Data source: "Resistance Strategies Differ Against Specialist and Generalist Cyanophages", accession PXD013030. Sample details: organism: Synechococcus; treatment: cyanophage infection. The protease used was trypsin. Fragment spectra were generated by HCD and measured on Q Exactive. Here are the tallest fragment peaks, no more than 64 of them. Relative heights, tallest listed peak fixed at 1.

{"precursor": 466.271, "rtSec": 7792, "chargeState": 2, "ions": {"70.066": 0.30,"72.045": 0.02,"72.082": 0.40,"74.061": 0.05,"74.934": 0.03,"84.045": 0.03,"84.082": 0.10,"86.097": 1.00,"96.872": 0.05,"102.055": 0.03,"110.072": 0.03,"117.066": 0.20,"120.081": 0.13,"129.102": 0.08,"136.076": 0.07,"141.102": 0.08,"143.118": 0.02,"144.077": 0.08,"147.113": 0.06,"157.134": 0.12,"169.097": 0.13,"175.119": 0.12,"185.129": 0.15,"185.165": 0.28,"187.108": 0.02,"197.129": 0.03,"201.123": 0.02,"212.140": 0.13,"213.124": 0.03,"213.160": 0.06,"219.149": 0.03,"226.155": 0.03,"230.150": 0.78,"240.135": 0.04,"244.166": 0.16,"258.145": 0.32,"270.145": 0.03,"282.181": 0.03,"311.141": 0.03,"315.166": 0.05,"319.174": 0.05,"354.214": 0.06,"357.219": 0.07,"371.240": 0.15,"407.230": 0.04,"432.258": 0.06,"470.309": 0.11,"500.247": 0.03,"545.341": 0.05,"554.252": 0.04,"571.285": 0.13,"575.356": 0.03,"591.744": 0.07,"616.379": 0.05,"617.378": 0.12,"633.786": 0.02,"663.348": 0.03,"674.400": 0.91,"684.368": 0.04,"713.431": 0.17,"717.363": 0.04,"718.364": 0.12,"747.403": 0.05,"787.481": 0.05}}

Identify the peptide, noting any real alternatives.
[Carbamidomethyl]-SLGFVPVR (85%); other (15%)

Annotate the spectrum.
[(70.066, "P immonium"), (72.082, "V immonium"), (86.097, "L/I immonium"), (117.066, "a1+"), (120.081, "F immonium"), (175.119, "y1+"), (197.129, "VP internal"), (230.150, "a2+"), (240.135, "b2-H2O+"), (258.145, "b2+"), (315.166, "b3+"), (354.214, "y3-NH3+"), (371.240, "y3+"), (470.309, "y4+"), (617.378, "y5+"), (674.400, "y6+"), (787.481, "y7+")]

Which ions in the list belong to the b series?
b2 and b3.

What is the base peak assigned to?
The m/z 86.097 peak is L/I immonium, meaning the immonium ion of leucine or isoleucine.

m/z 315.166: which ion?
What appears at m/z 315.166 is b3+, namely the first 3 residues (SLG), charge 1+.